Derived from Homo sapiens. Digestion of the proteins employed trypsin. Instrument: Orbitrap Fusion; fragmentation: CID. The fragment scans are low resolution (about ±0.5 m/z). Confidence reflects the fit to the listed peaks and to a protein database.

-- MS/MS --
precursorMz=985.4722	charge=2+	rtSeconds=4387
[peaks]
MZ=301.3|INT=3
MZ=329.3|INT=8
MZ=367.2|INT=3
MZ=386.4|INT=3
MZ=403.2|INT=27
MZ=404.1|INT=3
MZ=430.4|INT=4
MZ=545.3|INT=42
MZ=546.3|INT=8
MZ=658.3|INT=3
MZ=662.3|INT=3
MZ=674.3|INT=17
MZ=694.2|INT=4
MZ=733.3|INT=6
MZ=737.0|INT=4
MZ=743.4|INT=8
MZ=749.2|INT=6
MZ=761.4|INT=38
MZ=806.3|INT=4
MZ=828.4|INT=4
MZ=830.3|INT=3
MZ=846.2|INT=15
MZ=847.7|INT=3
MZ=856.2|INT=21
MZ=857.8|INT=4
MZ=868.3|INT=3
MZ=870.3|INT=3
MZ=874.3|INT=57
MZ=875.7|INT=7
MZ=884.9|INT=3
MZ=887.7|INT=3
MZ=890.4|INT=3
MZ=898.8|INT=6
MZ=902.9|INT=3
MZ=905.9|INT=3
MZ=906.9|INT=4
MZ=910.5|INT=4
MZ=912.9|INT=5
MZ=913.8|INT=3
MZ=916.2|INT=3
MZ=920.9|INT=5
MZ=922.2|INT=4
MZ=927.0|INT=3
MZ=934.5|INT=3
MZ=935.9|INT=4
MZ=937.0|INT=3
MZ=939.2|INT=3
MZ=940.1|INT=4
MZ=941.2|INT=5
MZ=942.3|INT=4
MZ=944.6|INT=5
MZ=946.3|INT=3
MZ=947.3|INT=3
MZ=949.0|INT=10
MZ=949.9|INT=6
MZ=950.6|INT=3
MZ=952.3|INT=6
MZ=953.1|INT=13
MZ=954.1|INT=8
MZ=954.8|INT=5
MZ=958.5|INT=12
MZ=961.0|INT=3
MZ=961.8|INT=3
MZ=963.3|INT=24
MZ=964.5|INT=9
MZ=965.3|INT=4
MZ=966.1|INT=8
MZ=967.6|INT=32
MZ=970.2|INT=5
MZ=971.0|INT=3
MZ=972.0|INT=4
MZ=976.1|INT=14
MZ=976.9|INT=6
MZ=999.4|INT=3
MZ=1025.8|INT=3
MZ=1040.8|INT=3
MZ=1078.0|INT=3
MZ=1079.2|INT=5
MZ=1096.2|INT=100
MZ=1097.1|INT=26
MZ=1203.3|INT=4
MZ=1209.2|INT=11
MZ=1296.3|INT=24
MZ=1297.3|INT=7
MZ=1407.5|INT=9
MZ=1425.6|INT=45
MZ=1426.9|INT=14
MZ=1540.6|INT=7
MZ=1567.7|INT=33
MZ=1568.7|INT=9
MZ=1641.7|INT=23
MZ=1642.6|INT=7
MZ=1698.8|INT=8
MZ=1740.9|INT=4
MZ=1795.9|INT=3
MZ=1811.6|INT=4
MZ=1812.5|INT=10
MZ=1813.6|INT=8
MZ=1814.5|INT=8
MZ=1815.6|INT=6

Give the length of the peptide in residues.
Residues: 16.

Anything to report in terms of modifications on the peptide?
Yes, the peptide is modified: a TMT 6/10/11-plex tag on the N-terminus.

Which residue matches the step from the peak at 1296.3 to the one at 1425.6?
Taking the difference yields 129.3, in agreement with glutamate (E), residue mass 129.0.

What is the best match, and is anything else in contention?
(tmt)-VTDESIPSYSGSDMPR
Conf.: very high

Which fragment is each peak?
301.3 a1
329.3 b1
403.2 y3
404.1 y3 isotope
430.4 b2
545.3 b3
546.3 b3 isotope
662.3 y6
674.3 b4
733.3 a5
743.4 b5-H2O
749.2 y7
761.4 b5
846.2 a6
856.2 b6-H2O
874.3 b6
976.1 precursor-H2O++
999.4 y9
1096.2 y10
1097.1 y10 isotope
1209.2 y11
1296.3 y12
1297.3 y12 isotope
1407.5 y13-H2O
1425.6 y13
1540.6 y14
1567.7 b13
1568.7 b13 isotope
1641.7 y15
1642.6 y15 isotope
1698.8 b14
1795.9 b15

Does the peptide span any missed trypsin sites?
No missed sites.

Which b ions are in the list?
b1, b2, b3, b4, b5, b6, b13, b14 and b15.